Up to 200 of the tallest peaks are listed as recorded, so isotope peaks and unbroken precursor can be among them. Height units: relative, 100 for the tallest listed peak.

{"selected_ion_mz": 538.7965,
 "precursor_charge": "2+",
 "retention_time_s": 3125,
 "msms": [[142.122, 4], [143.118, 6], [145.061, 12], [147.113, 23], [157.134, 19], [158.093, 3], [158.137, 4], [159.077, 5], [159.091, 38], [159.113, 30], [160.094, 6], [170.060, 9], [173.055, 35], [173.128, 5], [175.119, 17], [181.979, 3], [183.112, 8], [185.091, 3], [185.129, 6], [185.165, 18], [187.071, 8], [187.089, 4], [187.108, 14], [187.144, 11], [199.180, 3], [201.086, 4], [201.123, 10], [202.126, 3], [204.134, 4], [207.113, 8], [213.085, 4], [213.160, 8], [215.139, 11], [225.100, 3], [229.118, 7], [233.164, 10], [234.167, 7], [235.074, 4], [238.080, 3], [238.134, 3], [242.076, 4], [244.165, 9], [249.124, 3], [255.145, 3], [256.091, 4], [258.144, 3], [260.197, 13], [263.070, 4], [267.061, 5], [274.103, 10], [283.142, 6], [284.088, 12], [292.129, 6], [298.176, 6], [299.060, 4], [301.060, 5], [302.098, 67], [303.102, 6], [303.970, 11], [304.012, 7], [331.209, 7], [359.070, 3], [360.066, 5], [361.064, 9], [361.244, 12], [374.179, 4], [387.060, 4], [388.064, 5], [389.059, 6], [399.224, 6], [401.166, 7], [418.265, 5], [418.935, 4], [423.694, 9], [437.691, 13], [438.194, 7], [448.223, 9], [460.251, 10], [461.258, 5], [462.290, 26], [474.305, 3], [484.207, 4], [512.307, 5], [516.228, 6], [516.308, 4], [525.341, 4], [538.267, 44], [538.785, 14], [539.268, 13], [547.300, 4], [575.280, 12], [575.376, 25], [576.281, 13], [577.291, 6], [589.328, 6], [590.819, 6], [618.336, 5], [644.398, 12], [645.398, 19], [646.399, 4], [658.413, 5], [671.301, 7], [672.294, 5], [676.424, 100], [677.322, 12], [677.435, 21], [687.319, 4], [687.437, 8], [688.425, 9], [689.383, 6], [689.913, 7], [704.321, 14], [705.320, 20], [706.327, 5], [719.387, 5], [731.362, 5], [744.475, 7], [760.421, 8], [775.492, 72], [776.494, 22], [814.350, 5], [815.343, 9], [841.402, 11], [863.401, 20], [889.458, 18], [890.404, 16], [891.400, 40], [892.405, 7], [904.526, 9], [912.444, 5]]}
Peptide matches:
1. DGEVTLTTLK (99%)
Elemental formula: C46H81N11O18
Calculated monoisotopic mass: 1075.5761 Da
Precursor mass error: +2.2 ppm
Explained intensity: 32%
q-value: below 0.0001
Taxon: Bos taurus
Peak assignments: 145.061 a2; 147.113 y1; 173.055 b2; 260.197 y2; 274.103 a3; 284.088 b3-H2O; 302.098 b3; 303.102 b3 isotope; 361.244 y3; 401.166 b4; 462.290 y4; 484.207 b5-H2O; 575.376 y5; 658.413 y6-H2O; 676.424 y6; 775.492 y7; 776.494 y7 isotope; 904.526 y8
Another precursor seems to contribute: ALWEDEGVR (2+, m/z 537.77): 175.119 y1; 185.129 b2; 331.209 y3; 460.251 y4; 575.280 y5; 704.321 y6; 890.404 y7

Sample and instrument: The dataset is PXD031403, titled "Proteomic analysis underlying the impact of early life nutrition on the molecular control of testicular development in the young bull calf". Derived from Bos taurus. Experimental condition: material: testes parenchyma. The protease here was trypsin. The spectra come from Q Exactive, and fragmentation was by HCD.